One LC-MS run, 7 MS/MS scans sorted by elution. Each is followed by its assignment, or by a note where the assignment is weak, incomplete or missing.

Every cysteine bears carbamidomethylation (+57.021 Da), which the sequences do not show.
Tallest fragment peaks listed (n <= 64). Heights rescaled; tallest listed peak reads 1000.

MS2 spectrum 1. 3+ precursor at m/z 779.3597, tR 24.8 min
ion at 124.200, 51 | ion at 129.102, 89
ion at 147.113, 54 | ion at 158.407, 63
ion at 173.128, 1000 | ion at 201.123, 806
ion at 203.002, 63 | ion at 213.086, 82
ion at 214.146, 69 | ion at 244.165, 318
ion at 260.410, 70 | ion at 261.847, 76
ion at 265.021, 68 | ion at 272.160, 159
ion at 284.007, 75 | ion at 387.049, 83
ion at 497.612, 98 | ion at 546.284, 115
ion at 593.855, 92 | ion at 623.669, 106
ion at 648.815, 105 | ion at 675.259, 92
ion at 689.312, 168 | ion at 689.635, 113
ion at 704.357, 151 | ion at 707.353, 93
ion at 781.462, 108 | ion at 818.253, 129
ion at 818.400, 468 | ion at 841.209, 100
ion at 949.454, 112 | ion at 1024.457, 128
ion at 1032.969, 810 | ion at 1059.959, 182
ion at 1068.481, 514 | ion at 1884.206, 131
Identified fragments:
y1 +K 147.113
y2 +P 244.165
y5 +SSQ 546.284
y7 +GT 704.357
y8 +N 818.400
y9 +M 949.454
y20^2+ 1032.969
y21^2+ +A 1068.481
b2 +TV 201.123
b3 +A 272.160
y1-H2O 129.102
y20-NH3^2+ 1024.457
y21-NH3^2+ 1059.959
a2 173.128
int. PD 213.086
Sequence: TVAPDSASNKEDATMNGTSSQPK
P(correct): 90%
Monoisotopic mass: 2335.0598 Da | Error: -1.1 ppm | Protein's organism: Homo sapiens | Observed mass: 2335.057 Da

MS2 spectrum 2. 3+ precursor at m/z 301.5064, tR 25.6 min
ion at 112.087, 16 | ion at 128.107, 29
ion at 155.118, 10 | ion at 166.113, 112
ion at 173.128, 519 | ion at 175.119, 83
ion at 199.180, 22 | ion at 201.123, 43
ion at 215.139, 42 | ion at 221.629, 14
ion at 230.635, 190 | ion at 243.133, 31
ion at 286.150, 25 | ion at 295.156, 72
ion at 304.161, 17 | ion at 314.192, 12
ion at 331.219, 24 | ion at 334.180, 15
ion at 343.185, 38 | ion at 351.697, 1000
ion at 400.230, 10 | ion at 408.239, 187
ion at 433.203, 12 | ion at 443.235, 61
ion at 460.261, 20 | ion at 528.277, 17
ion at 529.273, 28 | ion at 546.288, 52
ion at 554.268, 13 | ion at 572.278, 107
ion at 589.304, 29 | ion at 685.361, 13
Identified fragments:
y1 +R 175.119
y2 +R 331.219
y2^2+ 166.113
y3 +E 460.261
y3^2+ 230.635
y4 +E 589.304
y4^2+ 295.156
y5^2+ +L 351.697
y6^2+ +L 408.239
b2 +SL 201.123
y2-NH3 314.192
y3-NH3 443.235
y3-H2O^2+ 221.629
y4-NH3 572.278
y4-H2O^2+ 286.150
y5-NH3 685.361
y5-NH3^2+ 343.185
a2 173.128
int. LE-CO 215.139
int. LE 243.133
int. LEER 528.277
immonium R-NH3 112.087
Sequence: SLLEERR
P(correct): 99%
Monoisotopic mass: 901.4981 Da | Error: -0.8 ppm | Observed mass: 901.497 Da

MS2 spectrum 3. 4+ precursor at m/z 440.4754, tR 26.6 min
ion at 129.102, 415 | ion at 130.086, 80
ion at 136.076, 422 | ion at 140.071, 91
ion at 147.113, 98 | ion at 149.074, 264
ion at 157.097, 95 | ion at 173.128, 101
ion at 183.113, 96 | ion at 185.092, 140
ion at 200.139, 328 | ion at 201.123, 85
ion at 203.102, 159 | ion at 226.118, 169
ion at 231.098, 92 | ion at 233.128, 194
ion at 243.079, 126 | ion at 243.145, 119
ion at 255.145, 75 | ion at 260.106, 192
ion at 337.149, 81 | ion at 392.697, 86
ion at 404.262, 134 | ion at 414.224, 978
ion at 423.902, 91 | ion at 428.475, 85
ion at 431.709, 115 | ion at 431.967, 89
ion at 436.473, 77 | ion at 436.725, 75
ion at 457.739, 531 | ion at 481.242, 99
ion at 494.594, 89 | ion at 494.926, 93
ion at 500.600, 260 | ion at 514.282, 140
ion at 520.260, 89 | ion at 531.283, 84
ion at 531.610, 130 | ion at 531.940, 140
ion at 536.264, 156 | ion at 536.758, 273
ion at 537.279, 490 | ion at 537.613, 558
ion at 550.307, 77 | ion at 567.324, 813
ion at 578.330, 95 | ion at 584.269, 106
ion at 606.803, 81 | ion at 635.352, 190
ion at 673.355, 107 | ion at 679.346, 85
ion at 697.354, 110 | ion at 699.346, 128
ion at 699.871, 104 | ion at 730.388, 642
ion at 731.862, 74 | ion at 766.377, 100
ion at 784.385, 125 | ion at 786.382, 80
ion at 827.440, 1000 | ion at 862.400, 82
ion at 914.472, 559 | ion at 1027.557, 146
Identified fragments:
y1 +K 147.113
y3 +RT 404.262
y4 +Y 567.324
y5 +Y 730.388
y6 +P 827.440
y6^2+ 414.224
y7 +S 914.472
y7^2+ 457.739
y8 +I 1027.557
y8^2+ 514.282
y9^2+ +K 578.330
y10^2+ +N 635.352
y10^3+ 423.902
y11^2+ +E 699.871
y12^3+ +T 500.600
b2 +MQ 260.106
y1-H2O 129.102
y1-NH3 130.086
b2-NH3 243.079
int. SP-CO 157.097
int. IS-CO 173.128
int. IS-H2O 183.113
int. SP 185.092
int. IS 201.123
int. TE-CO 203.102
int. TE 231.098
int. NK 243.145
immonium Y 136.076
Sequence: MQTENKISPYYRTK
P(correct): 99%
Monoisotopic mass: 1757.8771 Da | Error: -2.6 ppm | Protein's organism: Homo sapiens | Observed mass: 1757.872 Da

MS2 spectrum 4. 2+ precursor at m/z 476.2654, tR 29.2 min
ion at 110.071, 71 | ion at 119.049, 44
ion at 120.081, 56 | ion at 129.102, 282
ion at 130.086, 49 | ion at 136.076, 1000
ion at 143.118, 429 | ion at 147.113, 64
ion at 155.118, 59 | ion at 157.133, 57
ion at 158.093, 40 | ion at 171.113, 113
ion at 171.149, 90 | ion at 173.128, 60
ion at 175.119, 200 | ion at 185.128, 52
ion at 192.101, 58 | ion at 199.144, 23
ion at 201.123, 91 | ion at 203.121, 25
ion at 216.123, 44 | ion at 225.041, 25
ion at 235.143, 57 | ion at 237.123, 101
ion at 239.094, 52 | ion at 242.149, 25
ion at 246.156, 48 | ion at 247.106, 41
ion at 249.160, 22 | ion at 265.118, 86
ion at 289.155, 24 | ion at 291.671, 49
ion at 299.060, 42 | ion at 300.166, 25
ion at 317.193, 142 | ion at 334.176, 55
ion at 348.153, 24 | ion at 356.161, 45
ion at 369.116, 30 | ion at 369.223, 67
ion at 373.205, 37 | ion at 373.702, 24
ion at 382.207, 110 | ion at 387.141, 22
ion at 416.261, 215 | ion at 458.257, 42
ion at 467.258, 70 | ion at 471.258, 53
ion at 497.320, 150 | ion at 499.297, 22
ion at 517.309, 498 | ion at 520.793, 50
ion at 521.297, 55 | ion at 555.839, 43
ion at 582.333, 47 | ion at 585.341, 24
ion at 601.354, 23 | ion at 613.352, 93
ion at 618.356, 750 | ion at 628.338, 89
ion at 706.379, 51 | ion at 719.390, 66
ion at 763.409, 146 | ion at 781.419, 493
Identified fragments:
y1 +K 147.113
y1-H2O 129.102
y1-NH3 130.086
y6-NH3 601.354
p-H2O^2+ 467.258
immonium Y 136.076
Sequence: (ac)-AGYTTVAVK
P(correct): 40%
Alternatives: none of these, 60%
Observed mass: 950.516 Da

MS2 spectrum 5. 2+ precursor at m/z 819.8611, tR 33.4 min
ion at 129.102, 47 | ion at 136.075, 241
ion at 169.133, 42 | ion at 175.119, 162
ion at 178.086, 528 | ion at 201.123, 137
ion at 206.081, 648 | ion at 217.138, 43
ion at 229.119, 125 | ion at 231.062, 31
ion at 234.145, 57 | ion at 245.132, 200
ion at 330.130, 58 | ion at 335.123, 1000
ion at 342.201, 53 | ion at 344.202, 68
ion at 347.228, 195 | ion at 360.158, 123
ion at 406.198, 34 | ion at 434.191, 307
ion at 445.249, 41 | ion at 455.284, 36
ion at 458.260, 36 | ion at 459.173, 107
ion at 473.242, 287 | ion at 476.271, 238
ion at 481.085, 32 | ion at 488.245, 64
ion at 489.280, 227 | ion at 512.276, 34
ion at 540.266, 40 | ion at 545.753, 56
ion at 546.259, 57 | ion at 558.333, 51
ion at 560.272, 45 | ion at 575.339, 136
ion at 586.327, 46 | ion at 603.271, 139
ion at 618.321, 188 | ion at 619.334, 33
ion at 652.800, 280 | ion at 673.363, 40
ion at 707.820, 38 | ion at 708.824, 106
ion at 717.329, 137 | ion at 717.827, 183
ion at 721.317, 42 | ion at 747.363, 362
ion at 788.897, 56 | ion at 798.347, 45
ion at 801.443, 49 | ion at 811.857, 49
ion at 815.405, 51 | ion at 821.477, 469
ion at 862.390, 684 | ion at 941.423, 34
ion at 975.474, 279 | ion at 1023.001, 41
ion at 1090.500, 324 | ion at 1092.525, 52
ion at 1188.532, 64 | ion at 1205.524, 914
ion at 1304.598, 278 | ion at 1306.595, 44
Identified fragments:
y1 +R 175.119
y4 +GKE 489.280
y5 +E 618.321
y6 +E 747.363
y7 +D 862.390
y8 +I 975.474
y8^2+ 488.245
y9 +D 1090.500
y9^2+ 545.753
y10 +D 1205.524
y10^2+ 603.271
y11 +V 1304.598
y11^2+ 652.800
y12^2+ +E 717.329
b1 +(ac)-Y 206.081
b2 +E 335.123
b3 +V 434.191
a1 178.086
a3 406.198
int. EV-CO 201.123
int. EV 229.119
int. DD 231.062
int. VDD 330.130
int. EVDD 459.173
immonium Y 136.075
y9^2+ isotope 546.259
y12^2+ isotope 717.827
Sequence: (ac)-YEVDDIDEEGKER
P(correct): 99%
Monoisotopic mass: 1637.7057 Da | Error: +1.2 ppm | Protein's organism: Homo sapiens | Observed mass: 1637.708 Da

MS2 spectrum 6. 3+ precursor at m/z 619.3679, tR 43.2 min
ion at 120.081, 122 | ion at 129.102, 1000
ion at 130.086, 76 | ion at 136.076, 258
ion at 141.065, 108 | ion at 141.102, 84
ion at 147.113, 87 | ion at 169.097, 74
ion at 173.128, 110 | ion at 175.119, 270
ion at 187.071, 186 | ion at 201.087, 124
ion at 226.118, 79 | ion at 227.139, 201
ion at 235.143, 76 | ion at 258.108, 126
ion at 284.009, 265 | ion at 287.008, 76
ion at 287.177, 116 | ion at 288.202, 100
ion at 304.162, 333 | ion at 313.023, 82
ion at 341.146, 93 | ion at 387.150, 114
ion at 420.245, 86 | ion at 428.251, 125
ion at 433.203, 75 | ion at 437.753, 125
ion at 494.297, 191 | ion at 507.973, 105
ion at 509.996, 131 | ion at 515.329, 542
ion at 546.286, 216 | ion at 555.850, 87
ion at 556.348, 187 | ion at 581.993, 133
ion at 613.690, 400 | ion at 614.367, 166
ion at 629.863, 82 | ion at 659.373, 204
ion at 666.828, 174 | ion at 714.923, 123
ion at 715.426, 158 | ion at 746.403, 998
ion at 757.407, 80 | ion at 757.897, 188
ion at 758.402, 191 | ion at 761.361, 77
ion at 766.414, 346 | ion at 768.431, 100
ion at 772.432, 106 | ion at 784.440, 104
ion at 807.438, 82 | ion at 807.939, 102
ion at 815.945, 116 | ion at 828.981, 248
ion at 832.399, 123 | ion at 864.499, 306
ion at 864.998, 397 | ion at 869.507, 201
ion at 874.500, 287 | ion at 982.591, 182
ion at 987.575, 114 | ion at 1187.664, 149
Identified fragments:
y1 +R 175.119
y2 +E 304.162
y3 +E 433.203
y4 +L 546.286
y5 +L 659.373
y6 +S 746.403
y7 +K 874.500
y7^2+ 437.753
y8 +I 987.575
y8^2+ 494.297
y10 +AE 1187.664
y12^2+ +KI 714.923
y13^2+ +D 772.432
y14^2+ +L 828.981
y15^2+ +A 864.499
b4 428.251
b5 +K 556.348
b8 +IAE 869.507
b9 +I 982.591
b10^2+ +K 555.850
p-NH3^3+ 613.690
int. AE 201.087
y12^2+ isotope 715.426
y15^2+ isotope 864.998
Sequence: KALDKIAEIKSLLEER
P(correct): 99%
Monoisotopic mass: 1855.0779 Da | Error: +2.2 ppm | Protein's organism: Homo sapiens | Observed mass: 1855.082 Da

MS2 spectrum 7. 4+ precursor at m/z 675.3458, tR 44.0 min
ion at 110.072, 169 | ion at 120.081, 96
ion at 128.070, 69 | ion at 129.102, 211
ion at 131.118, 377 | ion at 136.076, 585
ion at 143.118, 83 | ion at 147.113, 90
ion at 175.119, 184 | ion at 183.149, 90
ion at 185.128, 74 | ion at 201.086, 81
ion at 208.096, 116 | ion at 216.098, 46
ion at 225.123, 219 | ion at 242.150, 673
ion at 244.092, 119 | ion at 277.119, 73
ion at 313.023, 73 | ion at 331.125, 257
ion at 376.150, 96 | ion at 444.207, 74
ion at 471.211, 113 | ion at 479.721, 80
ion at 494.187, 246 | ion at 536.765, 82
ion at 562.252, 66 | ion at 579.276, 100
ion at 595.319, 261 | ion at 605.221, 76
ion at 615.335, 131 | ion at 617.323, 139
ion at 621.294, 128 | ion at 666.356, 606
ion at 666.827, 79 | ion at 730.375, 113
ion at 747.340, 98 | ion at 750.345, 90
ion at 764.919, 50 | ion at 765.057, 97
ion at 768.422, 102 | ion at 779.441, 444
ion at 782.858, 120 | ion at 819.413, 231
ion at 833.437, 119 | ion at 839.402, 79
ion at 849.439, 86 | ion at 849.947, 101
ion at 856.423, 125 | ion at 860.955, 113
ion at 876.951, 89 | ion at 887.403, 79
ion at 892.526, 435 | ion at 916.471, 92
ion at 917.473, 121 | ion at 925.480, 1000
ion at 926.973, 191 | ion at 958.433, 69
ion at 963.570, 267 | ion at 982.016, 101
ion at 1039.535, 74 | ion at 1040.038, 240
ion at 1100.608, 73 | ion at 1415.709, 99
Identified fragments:
y1 +R 175.119
y5 595.319
y6 +A 666.356
y7 +I 779.441
y8 +L 892.526
y9 +A 963.570
y11^2+ +EH 615.335
y15^2+ 833.437
y16^2+ +S 876.951
y17^2+ +P 925.480
y17^3+ 617.323
y18^2+ +I 982.016
y19^2+ +D 1039.535
y21^3+ +SQ 765.057
y22^3+ +Y 819.413
b2 +LQ 242.150
y17-H2O^2+ 916.471
b2-NH3 225.123
int. LA 185.128
int. SQ 216.098
int. QD 244.092
int. SQD 331.125
int. SQDI 444.207
int. YSQD 494.187
int. PSHLAD 621.294
immonium H 110.072
immonium Y 136.076
y19^2+ isotope 1040.038
Sequence: LQYSQDIPSHLADEHALIASYVAR as its M+1 isotope
P(correct): 90%
Monoisotopic mass: 2696.3558 Da | Protein's organism: Homo sapiens | Observed mass: 2697.354 Da (M+1 peak)

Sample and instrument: The origin of the sample is Homo sapiens. Protease used: trypsin. Fragment ions were generated by HCD.